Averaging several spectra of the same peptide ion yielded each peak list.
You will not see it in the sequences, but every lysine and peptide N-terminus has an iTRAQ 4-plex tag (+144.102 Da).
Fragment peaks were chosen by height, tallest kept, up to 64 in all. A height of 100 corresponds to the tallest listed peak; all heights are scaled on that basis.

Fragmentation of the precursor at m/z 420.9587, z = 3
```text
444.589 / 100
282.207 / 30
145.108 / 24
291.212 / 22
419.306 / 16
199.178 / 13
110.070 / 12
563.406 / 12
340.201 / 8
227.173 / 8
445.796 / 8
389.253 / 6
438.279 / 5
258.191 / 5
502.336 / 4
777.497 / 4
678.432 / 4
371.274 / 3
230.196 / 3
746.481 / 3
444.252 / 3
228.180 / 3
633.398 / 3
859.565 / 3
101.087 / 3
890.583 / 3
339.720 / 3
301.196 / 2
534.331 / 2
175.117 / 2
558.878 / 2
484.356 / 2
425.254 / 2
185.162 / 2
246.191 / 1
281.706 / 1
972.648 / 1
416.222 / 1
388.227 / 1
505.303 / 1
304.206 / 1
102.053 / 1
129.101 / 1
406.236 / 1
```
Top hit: LLLVDKK (prob. 0.99)
Elemental formula: C51[13C]9H109N12[15N]3O13
Calculated mass: 1259.8542 Da
Intensity explained: 39%
Peak assignments: 291.212 y1; 563.406 y2; 282.207 y2^2; 678.432 y3; 339.720 y3^2; 777.497 y4; 389.253 y4^2; 890.583 y5; 445.796 y5^2; 502.336 y6^2; 258.191 b1; 371.274 b2; 484.356 b3; 230.196 a1; 145.108 whole tag

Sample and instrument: The sample analysed here came from Arabidopsis thaliana. Fragmentation | HCD.